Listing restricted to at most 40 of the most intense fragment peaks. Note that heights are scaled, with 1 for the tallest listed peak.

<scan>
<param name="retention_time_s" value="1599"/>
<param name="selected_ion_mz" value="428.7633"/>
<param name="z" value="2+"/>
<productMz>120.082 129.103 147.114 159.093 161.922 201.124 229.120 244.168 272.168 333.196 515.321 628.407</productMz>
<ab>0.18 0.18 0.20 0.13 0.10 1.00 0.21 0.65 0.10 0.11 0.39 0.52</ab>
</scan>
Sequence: DLLTGLPK (0.99)
Modifications: none; Monoisotopic mass: 855.5066 Da; Mass error: +6.4 ppm; Share of listed intensity explained: 84%; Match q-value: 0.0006; Source protein: Cell shape-determining protein MreB (mreB, A0A8S0W1K4); Protein positions: 230-237; Observed mass: 855.512 Da
Matched peaks: 201.124 = a2, 244.168 = y2, 628.407 = y6, 515.321 = y5, 229.120 = b2, 147.114 = y1, 129.103 = y1-18

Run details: The sample was prepared from Acididesulfobacillus acetoxydans. Sample conditions: strain: DSM 29876; material: cells; medium: anoxic basal medium with glycerol and yeast extract; time: mid-exponential phase; treatment: nitrate as electron acceptor (20 mM nitrate). Proteolysis: trypsin. For these measurements the instrument was Orbitrap Exploris 480 and fragmentation was done by HCD.